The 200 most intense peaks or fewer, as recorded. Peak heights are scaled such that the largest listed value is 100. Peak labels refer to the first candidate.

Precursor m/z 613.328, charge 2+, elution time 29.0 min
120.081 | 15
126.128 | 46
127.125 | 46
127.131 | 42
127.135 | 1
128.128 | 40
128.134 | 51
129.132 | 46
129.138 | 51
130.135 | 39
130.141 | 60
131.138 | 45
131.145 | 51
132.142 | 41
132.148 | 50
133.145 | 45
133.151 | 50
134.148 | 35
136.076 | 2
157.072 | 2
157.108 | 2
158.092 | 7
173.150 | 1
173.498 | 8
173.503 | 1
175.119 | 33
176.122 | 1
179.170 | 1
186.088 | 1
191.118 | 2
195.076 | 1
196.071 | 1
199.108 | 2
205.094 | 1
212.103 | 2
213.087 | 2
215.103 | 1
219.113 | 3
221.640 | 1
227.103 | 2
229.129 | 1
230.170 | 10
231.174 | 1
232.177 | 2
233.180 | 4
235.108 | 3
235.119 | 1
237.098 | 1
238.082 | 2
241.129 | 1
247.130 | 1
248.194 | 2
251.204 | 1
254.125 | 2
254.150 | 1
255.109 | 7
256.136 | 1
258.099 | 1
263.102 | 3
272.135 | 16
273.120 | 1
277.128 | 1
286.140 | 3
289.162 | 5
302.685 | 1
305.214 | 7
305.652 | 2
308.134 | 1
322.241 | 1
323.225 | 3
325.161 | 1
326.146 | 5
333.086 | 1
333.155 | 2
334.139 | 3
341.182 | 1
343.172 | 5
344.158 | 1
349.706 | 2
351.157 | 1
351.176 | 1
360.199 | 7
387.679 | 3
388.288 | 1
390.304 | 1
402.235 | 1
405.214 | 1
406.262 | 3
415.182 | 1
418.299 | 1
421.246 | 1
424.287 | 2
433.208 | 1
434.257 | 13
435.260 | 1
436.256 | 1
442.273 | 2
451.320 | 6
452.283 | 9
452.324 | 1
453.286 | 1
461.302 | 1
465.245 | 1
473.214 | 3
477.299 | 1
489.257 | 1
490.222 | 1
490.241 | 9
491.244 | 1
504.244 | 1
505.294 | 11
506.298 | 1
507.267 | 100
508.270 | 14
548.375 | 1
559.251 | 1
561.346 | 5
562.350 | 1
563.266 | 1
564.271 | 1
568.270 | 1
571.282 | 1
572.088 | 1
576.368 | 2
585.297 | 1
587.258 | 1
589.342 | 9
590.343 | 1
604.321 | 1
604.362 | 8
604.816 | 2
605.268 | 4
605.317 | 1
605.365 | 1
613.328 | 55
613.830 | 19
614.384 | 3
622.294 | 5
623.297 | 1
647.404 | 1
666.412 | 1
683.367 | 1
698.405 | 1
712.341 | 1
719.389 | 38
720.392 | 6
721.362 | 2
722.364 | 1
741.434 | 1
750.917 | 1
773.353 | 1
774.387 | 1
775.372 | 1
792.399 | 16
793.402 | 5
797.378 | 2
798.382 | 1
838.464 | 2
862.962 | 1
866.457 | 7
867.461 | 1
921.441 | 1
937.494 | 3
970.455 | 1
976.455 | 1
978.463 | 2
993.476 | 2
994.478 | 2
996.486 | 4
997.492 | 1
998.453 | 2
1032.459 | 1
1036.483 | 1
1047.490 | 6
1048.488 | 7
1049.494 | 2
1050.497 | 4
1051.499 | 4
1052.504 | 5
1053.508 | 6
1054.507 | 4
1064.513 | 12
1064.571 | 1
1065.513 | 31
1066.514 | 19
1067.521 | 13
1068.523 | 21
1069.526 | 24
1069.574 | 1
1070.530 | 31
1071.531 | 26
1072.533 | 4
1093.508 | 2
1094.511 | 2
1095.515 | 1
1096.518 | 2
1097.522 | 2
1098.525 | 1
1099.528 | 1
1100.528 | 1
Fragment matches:
ion	m/z
y4+	507.267
reporter	130.141
parent++	613.328
reporter	128.134
reporter	131.145
reporter	129.138
reporter	132.148
reporter	133.151
reporter	126.128
reporter	129.132
reporter	127.125
reporter	133.145
reporter	131.138
reporter	127.131
reporter	132.142
reporter	128.128
reporter	130.135
b4+	719.389
reporter	134.148
y1+	175.119
parent++ M+1	613.830
y7+	792.399
y2-NH3+	272.135
Imm-F	120.081
y4+ M+1	508.270
b1+	434.257
b2+	505.294
y4-NH3+	490.241
b3+	604.362
b5+	866.457
y1-NH3+	158.092
intact tag	305.214
y3+	360.199
b4+ M+1	720.392
y3-NH3+	343.172
y2+	289.162
y5+	622.294
y7+ M+1	793.402
y5-NH3+	605.268
a1+	406.262
int. FA	219.113
int. DF-CO	235.108
int. DFA	334.139
int. AVD	286.140
int. DF	263.102
b6+	937.494
y6+	721.362
parent-NH3++	604.816
y1-H2O+	157.108
a3+	576.368
int. FA-CO	191.118
a5+	838.464
int. FAN	333.155
b5+ M+1	867.461
y7-NH3+	775.372
int. AVDF	433.208
y4-H2O+	489.257
y4-NH3+ M+1	491.244
a2+	477.299
int. VD	215.103
int. AN	186.088
y7-H2O+	774.387
b2+ M+1	506.298
parent-H2O++	604.321
y5+ M+1	623.297
b1+ M+1	435.260
parent-NH3++ M+1	605.317
y6+ M+1	722.364
reporter	127.135
y1+ M+1	176.122
First choice: [TMTpro]-EAVDFANR (99%)
Modifications: a TMTpro tag on the N-terminus | Calculated mass: 1224.6423 Da | Intensity explained: 74% | Backbone bonds with an ion: 7 of 7 | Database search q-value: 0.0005 | Taxon: Rattus norvegicus | Observed mass: 1224.641 Da | Residues whose order the peaks leave open: none

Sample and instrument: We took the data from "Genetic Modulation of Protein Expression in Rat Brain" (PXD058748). The sample is from Rattus norvegicus. Sample conditions: material: whole brain. Proteolysis was carried out with trypsin. The fragmentation method was HCD, and the measurements were made on Orbitrap Fusion.